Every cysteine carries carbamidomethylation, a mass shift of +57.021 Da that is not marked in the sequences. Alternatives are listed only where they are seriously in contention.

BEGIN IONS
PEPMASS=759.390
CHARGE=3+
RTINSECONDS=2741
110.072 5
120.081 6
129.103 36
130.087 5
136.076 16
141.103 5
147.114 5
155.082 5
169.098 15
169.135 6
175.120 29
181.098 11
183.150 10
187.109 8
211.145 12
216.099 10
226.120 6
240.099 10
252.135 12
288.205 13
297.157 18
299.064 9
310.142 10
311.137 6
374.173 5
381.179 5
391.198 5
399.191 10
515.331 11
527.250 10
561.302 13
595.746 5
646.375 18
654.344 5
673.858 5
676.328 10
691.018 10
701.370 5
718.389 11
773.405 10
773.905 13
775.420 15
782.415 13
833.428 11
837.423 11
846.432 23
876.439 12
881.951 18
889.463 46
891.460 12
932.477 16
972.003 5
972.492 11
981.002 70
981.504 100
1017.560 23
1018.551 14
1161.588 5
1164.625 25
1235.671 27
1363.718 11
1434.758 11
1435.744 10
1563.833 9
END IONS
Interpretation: VSQPTAEQAQAFKNEMQVLR isolated at M+1, probability 90%
Calculated monoisotopic mass: 2274.1427 Da
Protein's organism: Homo sapiens
Order not fixed by the main ion series: V1-S2, E7-Q8, Q17-V18
Peak identities: immonium F (120.081); b2-H2O (169.098); y1 (175.120); b2 (187.109); int. SQ (216.099); int. QP (226.120); y2 (288.205); b3-H2O (297.157); int. PTAE (399.191); y4 (515.331); int. PTAEQ (527.250); y5 (646.375); y11-NH3++ (673.858); y13-NH3++ (773.405); y13-NH3++ M+1 (773.905); y6 (775.420); y14-H2O++ (837.423); y14++ (846.432); y15++ (881.951); y7 (889.463); y16++ (932.477); y17-H2O++ (972.003); y17-NH3++ (972.492); y17++ (981.002); y17++ M+1 (981.504); y8 (1017.560); y9 (1164.625); y10 (1235.671); y11 (1363.718); y12 (1434.758)

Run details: Sample origin: Homo sapiens. The protease here was trypsin. Ion dissociation was performed by HCD.